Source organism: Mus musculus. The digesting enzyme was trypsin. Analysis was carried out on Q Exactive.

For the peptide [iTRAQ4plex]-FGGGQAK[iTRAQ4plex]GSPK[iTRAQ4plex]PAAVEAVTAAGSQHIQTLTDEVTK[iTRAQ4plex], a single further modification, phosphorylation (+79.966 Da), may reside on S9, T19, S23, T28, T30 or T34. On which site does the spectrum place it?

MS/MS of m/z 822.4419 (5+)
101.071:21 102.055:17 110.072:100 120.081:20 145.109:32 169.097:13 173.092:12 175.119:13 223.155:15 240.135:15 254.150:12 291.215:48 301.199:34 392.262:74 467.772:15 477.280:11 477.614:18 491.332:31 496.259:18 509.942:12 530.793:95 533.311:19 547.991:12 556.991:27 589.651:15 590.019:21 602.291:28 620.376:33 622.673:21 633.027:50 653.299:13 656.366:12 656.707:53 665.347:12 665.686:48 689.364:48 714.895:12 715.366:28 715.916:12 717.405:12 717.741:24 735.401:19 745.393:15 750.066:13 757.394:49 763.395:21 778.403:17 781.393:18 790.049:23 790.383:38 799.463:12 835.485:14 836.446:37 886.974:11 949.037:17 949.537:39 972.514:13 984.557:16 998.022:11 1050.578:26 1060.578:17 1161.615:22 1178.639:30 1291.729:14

Position of the modification: S9. Written out: [iTRAQ4plex]-FGGGQAK[iTRAQ4plex]GS[Phospho]PK[iTRAQ4plex]PAAVEAVTAAGSQHIQTLTDEVTK[iTRAQ4plex]. On the basis of b15^3 at 622.673, b16^3 at 665.686 and b17^3 at 689.364, the site that fits is S9, not T19. Supporting ion data: b15^3 at 622.673, b16^3 at 665.686 and b17^3 at 689.364. Fit: S9, not S23. The ions b16^3 at 665.686, b17^3 at 689.364 and y9 at 1178.639 fit S9 and not T28.

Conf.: 99%
Annotated peaks: 110.072: imm. H, 530.793: b9-H3PO4^2, 392.262: y2, 665.686: b16^3, 689.364: b17^3, 291.215: y1, 949.537: y7, 836.446: y6, 620.376: y4, 145.109: cleaved tag, 491.332: y3, 1178.639: y9, 1050.578: y8, 1161.615: y9-NH3, 622.673: b15^3, 101.071: imm. Q, 120.081: imm. F, 735.401: y5, 102.055: imm. E, 1060.578: b9-H3PO4, 949.037: b16-H3PO4^2, 984.557: b17-H3PO4^2, 467.772: b7^2, 589.651: b14^3, 240.135: internal PAA, 1291.729: y10, 972.514: y17^2, 169.097: internal PA, 509.942: b11^3, 799.463: b13-H3PO4^2, 173.092: internal TA, 714.895: y11^2, 998.022: b16^2